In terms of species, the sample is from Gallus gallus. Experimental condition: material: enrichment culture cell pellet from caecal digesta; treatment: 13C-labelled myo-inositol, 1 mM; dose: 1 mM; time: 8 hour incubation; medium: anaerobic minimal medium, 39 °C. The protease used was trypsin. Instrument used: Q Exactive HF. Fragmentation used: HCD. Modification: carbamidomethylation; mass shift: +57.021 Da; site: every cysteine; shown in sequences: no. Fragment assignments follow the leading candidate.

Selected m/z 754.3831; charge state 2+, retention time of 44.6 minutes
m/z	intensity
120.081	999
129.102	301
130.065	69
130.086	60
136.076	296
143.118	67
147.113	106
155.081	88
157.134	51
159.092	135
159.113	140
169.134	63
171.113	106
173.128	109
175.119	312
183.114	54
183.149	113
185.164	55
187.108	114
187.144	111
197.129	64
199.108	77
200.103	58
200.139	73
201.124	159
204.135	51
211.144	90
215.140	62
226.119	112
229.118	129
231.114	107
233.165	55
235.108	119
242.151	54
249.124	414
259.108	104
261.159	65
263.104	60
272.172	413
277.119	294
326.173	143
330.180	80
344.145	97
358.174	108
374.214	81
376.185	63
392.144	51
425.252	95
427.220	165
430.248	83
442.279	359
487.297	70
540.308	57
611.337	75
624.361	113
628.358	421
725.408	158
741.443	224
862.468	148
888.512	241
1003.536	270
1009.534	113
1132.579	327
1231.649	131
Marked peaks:
y1	175.119
y4	442.279
y5	628.358
y6	741.443
y7	888.512
y8	1003.536
y9	1132.579
y10	1231.649
b2	277.119
b3	376.185
y4-17	425.252
y5-17	611.337
b2-18	259.108
b3-18	358.174
a2	249.124
internal-AV-28	143.118
internal-AV	171.113
internal-VE-28	201.124
internal-VE	229.118
internal-FI-28	233.165
internal-DF-28	235.108
internal-FI	261.159
internal-DF	263.104
internal-VED	344.145
internal-EDF	392.144
immonium F	120.081
immonium W	159.092
Proposed sequence: EFVEDFIWPAVR (confidence 99%)
PTMs: none
Elemental formula: C73H102N16O19
Monoisotopic mass: 1506.7507 Da
Error: +0.6 ppm
Explained intensity: 57%
Cleavages seen: 8 of 11
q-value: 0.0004
Protein match: Argininosuccinate synthase (ASS1, Q5ZJ23)
Taxon: Gallus gallus
Observed mass: 1506.752 Da
Residues the ladder does not order: E1-F2, P9-V11